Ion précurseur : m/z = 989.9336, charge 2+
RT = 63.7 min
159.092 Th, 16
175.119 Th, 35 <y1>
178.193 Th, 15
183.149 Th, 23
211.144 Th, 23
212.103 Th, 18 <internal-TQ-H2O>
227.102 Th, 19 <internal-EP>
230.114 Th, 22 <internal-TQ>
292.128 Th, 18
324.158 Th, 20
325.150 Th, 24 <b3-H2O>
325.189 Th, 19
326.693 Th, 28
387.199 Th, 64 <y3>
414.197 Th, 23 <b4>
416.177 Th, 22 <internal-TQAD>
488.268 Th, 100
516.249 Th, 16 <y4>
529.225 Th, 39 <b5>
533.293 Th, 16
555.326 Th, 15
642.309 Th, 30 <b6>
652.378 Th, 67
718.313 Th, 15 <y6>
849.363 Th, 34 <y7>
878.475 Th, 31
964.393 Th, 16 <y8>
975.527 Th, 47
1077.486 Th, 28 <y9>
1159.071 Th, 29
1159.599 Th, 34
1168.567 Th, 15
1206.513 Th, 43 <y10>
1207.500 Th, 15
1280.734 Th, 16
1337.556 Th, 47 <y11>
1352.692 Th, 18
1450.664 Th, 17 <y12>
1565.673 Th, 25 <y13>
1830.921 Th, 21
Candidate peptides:
- (+42.01)-ATQADLMELDMAMEPDR	99%
Mods: acetylation on the N-terminus; Error: +2.2 ppm; Bonds covered: 11 of 16; From protein: Catenin beta-1 (CTNNB1, P35222); Residues: 2-18; Stretches of unproven order: A1-A4, A12-M13, P15-D16

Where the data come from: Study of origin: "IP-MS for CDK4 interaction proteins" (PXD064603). Sample: Homo sapiens. Conditions of this sample: strain: HEK-293T; material: cells; genotype: Flag-CDK4 overexpression; treatment: anti-Flag immunoprecipitation; time: 48 h after transfection; extract: Flag M2-agarose pull-down, SDS-PAGE. The protease used was trypsin. Setup: Orbitrap Fusion Lumos, HCD.